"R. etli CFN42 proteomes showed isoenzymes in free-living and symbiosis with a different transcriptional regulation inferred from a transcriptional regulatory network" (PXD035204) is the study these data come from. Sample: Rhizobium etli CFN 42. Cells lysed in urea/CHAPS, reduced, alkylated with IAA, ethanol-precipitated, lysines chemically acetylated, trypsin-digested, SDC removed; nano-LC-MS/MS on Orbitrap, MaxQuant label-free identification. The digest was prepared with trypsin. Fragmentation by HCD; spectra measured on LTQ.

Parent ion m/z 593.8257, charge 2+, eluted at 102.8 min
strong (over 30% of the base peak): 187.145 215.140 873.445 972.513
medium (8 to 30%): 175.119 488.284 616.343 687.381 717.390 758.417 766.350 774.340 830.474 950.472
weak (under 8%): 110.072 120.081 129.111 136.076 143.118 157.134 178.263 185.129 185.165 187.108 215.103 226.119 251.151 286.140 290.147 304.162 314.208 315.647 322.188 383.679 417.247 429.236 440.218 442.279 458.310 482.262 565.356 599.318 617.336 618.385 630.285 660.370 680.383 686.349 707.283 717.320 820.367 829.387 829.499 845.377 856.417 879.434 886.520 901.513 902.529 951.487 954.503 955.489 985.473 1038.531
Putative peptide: TIVDAAQALER [high]
Modifications: none; Theoretical neutral mass: 1185.6354 Da; Mass error: +1.3 ppm; Explained intensity: 71%; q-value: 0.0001; Protein match: Probable phosphate transporter (Pit) regulator protein (RHE_CH00947, Q2KBM8); Organism: Rhizobium etli; Measured neutral mass: 1185.637 Da
Assigned peaks: 972.513 = y9 | 187.145 = a2 | 873.445 = y8 | 215.140 = b2 | 758.417 = y7 | 687.381 = y6 | 175.119 = y1 | 616.343 = y5 | 488.284 = y4 | 215.103 = int VD | 304.162 = y2 | 286.140 = int VDA | 417.247 = y3 | 187.108 = int VD-CO | 314.208 = b3 | 157.134 = int AL-CO | 429.236 = b4 | 955.489 = y9-NH3 | 954.503 = y9-H2O | 599.318 = y5-NH3 | 185.129 = int AL | 482.262 = b5-H2O | 856.417 = y8-NH3
Probably co-isolated: LHAAGNSDLAIGSDGLIR (3+, m/z 593.98): 251.151 = b2 | 322.188 = b3 | 458.310 = y4 | 660.370 = y6 | 717.390 = y7 | 766.350 = b8 | 830.474 = y8 | 879.434 = b9 | 901.513 = y9 | 950.472 = b10